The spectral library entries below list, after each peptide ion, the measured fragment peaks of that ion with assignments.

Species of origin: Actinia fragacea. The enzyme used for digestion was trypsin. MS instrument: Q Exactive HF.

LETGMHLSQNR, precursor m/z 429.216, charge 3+
{102.055, 0.161} Imm-E
{104.053, 0.174} Imm-M
{110.071, 0.636} Imm-H
{120.080, 0.061}
{129.102, 0.069}
{136.075, 0.138}
{147.112, 0.060}
{159.076, 0.079} TG internal
{167.055, 0.127}
{175.118, 0.158} y1
{210.766, 0.074}
{215.138, 0.681} a2
{223.154, 0.092} HL-CO internal
{243.133, 0.220} b2
{251.149, 0.112} HL internal
{269.106, 0.059} MH internal
{288.117, 0.090} ETG internal
{326.127, 0.111} GMH internal
{359.027, 0.692}
{377.700, 0.691} y6^2
{399.179, 0.124}
{417.218, 0.106} y3
{427.173, 0.144} TGMH internal
{443.220, 0.099} y7^2
{471.730, 0.213} y8^2
{504.250, 1.000} y4
{510.212, 0.074}
{513.249, 0.069} y9-H2O^2
{513.743, 0.070} y9-NH3^2
{522.254, 0.482} y9^2
{538.205, 0.114}
{540.255, 0.056}
{568.765, 0.171}
{577.769, 0.313} y10-H2O^2
{580.279, 0.077}
{586.774, 0.148} y10^2
{617.333, 0.966} y5
{754.392, 0.536} y6
{885.429, 0.060} y7
{942.453, 0.089} y8
Confidence: 0.99